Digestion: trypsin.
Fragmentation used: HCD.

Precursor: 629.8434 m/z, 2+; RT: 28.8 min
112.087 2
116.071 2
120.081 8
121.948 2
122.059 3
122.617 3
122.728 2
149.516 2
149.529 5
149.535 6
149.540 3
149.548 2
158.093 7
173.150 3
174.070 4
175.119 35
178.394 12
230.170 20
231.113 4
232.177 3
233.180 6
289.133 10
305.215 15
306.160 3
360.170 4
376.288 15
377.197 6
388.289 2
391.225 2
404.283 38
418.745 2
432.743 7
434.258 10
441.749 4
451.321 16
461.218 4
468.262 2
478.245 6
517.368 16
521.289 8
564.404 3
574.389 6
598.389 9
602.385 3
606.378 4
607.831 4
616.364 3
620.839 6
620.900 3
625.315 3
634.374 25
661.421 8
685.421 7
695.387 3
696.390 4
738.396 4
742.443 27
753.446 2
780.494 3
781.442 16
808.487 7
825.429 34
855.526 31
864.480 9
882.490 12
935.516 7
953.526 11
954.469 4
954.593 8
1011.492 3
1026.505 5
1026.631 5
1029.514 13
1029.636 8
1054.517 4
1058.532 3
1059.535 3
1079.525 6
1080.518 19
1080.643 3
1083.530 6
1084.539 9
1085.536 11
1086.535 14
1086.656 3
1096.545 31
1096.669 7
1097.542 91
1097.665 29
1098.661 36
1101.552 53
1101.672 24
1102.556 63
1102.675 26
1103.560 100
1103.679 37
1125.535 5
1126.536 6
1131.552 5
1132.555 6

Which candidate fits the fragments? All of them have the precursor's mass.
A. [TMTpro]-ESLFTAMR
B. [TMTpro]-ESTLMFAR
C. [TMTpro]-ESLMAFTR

The answer is [TMTpro]-ESLFTAMR, option A. Matched b and y ions: 13 for A, 5 for B and 7 for C.

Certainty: 99%
Assignments: 175.119 y1 | 306.160 y2 | 377.197 y3 | 478.245 y4 | 625.315 y5 | 738.396 y6 | 825.429 y7 | 434.258 b1 | 521.289 b2 | 634.374 b3 | 781.442 b4 | 882.490 b5 | 953.526 b6 | 158.093 y1-NH3 | 289.133 y2-NH3 | 360.170 y3-NH3 | 461.218 y4-NH3 | 231.113 y4-NH3++ | 616.364 b3-H2O | 864.480 b5-H2O | 935.516 b6-H2O | 606.378 a3 | 753.446 a4 | 620.839 parent-H2O++ | 112.087 R-NH3 immonium | 120.081 F immonium | 305.215 whole tag